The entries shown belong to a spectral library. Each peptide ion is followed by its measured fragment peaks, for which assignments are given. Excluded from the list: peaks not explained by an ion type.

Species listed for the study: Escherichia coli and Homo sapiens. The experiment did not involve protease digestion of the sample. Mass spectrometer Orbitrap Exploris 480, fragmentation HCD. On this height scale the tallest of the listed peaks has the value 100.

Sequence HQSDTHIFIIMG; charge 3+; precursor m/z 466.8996
[
110.07  9 imm. H,
120.08  100 imm. F,
207.08  10 y(2),
266.13  2 b(2),
353.65  27 b(6)++,
410.19  36 b(7)++,
483.73  37 b(8)++,
540.27  7 b(9)++,
569.23  3 b(5),
653.32  1 b(11)-H2O++,
688.28  1 b(6)-H2O,
706.29  14 b(6),
819.37  4 b(7),
966.44  3 b(8),
1079.52  1 b(9)
]
ID confidence: 99%